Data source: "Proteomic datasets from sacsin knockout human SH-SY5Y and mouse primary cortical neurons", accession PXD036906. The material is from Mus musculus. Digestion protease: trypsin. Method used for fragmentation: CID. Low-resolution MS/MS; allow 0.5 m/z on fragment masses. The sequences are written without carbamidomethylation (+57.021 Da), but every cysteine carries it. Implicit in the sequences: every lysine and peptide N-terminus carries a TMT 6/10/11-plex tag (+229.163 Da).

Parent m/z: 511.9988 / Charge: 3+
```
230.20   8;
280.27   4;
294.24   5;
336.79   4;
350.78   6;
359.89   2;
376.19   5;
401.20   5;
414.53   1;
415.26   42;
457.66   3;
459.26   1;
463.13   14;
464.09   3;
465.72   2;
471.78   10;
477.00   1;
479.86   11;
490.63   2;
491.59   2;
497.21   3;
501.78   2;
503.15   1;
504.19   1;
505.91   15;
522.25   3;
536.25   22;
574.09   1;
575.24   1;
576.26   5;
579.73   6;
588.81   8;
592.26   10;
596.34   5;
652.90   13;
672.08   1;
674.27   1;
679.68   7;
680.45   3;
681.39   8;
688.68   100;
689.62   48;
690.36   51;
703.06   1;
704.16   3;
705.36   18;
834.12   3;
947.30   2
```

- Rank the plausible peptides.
  KLELESK [98%]

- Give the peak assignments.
  m/z 415.26: b3^2+
m/z 536.25: b5^2+
m/z 705.36: y4
m/z 505.91: p-H2O^3+
m/z 463.13: y2
m/z 471.78: b4^2+
m/z 592.26: y3
m/z 350.78: b2^2+
m/z 579.73: b6^2+
m/z 376.19: y1
m/z 294.24: b1^2+
m/z 464.09: y2 13C

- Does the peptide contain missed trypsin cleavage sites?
  The number of missed sites is 1: after K1.